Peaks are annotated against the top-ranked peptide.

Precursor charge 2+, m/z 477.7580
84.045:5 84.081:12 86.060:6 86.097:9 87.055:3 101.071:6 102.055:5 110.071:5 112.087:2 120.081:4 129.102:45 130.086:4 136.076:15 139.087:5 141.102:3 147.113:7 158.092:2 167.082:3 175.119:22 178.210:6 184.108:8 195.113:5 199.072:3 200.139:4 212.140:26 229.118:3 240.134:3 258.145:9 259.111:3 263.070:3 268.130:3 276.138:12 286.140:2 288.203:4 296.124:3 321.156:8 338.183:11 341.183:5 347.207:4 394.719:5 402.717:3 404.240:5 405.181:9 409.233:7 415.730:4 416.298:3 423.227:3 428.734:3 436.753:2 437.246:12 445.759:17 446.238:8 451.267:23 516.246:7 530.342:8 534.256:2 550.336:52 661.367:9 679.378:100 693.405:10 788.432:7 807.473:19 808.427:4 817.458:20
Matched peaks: 679.38 = y5, 550.34 = y4, 212.14 = b2-CH4SO, 451.27 = y3, 175.12 = y1, 807.47 = y6, 445.76 = precursor-CH4SO++, 136.08 = imm Y, 84.08 = imm K-NH3, 276.14 = b2, 338.18 = y2, 405.18 = b3, 258.15 = KE internal, 661.37 = y5-H2O, 86.10 = imm L/I, 321.16 = y2-NH3, 341.18 = b3-CH4SO, 404.24 = y6++, 102.06 = imm E, 84.05 = imm E-H2O, 259.11 = b2-NH3, 240.13 = KE-H2O internal, 229.12 = EV internal, 158.09 = y1-NH3, 112.09 = imm R-NH3
Putative peptide: M(ox)KEVIYR, 0.99
Formula: C42H71N11O12S
Precursor mass error: +1.1 ppm
Matched intensity: 61%
Bonds covered: 6 of 6
Precursor neutral mass: 953.501 Da

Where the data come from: The sample was sourced from Borreliella burgdorferi. Experimental condition: run type: fraction series; strain: B31-5A4; extract: total proteome, high pH reversed-phase fractionation; fraction: fraction 3.